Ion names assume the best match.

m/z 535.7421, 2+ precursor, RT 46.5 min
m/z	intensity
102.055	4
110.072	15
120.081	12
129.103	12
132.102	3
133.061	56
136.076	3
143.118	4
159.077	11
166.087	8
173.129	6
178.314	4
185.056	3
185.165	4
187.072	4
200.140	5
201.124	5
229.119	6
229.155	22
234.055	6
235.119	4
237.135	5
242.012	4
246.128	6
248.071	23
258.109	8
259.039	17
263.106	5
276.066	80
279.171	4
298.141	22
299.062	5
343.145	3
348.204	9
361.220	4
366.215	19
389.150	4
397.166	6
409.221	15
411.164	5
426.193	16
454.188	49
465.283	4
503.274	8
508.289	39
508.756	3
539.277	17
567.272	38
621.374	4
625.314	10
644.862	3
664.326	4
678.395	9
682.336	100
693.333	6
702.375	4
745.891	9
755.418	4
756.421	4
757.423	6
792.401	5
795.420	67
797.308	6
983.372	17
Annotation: y6 (682.336); b2 (276.066); y7 (795.420); int(GC(cam)VH) (454.188); a2 (248.071); y2 (229.155); y3 (366.215); imm. H (110.072); y5 (625.314); y3-H2O (348.204); int(C(cam)VH) (397.166); y4 (465.283); b3 (389.150); y1 (132.102)
ID: DC(cam)LGC(cam)VHPI
ID confidence: 99%
Other candidates: none close
Chemical formula: C44H71N13O14S2; Mass error: +1.1 ppm; Explained intensity: 47%; Source protein: Kininogen-1 (KNG1, P01042); Termini: one end was not made by the enzyme; Stretches of unproven order: D1-C2

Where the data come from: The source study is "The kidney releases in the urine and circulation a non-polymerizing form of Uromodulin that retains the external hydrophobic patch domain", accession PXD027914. The sample was prepared from Homo sapiens. The sample: method: Orbitrap Fusion Lumos, chymotrypsin digest, EThcD. Protease used: chymotrypsin. MS/MS fragmentation: HCD.